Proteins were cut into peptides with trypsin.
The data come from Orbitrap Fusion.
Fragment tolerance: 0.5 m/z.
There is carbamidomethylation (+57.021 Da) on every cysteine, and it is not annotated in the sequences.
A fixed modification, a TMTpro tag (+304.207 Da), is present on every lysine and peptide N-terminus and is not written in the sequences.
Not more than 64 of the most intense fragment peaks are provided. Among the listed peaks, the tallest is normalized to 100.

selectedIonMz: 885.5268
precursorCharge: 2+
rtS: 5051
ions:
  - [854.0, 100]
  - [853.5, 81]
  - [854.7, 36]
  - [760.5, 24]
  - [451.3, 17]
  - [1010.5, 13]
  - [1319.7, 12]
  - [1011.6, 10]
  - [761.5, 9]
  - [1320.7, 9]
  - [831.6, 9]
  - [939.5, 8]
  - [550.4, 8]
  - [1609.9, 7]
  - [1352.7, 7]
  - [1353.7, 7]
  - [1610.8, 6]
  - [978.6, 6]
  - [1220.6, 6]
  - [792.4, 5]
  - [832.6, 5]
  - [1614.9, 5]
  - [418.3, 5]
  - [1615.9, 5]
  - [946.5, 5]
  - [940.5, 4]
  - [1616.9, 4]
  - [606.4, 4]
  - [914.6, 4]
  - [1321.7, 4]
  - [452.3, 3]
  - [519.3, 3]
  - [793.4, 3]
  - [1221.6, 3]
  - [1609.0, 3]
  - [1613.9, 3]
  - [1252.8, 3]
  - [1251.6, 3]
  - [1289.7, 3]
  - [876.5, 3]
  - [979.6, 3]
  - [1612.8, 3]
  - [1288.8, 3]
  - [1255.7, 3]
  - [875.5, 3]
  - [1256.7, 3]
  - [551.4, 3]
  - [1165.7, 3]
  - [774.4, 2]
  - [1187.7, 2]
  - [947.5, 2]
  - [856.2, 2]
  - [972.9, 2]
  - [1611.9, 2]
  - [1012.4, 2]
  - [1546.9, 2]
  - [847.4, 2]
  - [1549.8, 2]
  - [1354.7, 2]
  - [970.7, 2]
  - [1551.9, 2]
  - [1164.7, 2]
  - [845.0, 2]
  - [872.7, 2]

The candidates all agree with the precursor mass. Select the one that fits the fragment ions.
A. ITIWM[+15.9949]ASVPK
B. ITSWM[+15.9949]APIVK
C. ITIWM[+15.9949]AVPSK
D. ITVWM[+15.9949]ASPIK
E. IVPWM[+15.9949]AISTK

The answer is B, ITSWM[+15.9949]APIVK. Ion types: b and y; matched: 6 for A, 16 for B, 6 for C, 6 for D and 6 for E.

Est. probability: 99%
Marked peaks:
451.3 y(1)
550.4 y(2)
760.5 y(4)
831.6 y(5)
978.6 y(6)
1164.7 y(7)
1251.6 y(8)
1352.7 y(9)
418.3 b(1)
519.3 b(2)
606.4 b(3)
792.4 b(4)
939.5 b(5)
1010.5 b(6)
1220.6 b(8)
1319.7 b(9)
774.4 b(4)-H2O
876.5 parent-H2O++
452.3 y(1) iso1
551.4 y(2) iso1
761.5 y(4) iso1
793.4 b(4) iso1
832.6 y(5) iso1
940.5 b(5) iso1
979.6 y(6) iso1
1011.6 b(6) iso1
1221.6 b(8) iso1
1320.7 b(9) iso1
1353.7 y(9) iso1